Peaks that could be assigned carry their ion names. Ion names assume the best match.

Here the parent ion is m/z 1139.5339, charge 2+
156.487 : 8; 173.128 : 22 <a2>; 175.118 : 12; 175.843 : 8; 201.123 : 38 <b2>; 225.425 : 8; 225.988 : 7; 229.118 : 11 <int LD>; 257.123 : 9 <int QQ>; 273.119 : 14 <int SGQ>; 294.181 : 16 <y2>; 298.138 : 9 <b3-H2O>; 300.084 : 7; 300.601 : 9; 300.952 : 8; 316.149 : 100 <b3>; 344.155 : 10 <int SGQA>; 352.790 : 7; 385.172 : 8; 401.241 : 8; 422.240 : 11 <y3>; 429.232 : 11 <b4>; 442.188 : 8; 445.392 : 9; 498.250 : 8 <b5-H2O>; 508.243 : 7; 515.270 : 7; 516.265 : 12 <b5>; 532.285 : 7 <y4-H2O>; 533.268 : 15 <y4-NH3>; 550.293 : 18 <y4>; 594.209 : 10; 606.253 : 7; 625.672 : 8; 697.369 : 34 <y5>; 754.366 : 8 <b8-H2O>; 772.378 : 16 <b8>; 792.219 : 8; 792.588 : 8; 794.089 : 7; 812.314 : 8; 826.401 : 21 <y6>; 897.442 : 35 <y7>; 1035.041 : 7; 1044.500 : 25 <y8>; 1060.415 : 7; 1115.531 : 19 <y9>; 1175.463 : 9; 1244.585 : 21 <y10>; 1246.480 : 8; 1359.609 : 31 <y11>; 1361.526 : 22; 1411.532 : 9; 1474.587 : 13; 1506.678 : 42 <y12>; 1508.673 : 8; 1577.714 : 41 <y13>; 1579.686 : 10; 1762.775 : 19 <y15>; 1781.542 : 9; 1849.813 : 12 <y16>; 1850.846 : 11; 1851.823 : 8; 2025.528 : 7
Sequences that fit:
  SLDLSGQAFDEAFAEFQQFK 0.99
PTMs: none
Explained intensity: 68%
Protein match: Myomesin-2 (MYOM2, P54296)
Protein positions: 1315-1334
Species: Homo sapiens

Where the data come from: Species of origin: Homo sapiens. Sample conditions: strain: HEK293; material: cell lysate; extract: GFP-Trap affinity pull-down. Protein cleavage by trypsin. These are HCD spectra acquired on Q Exactive HF-X.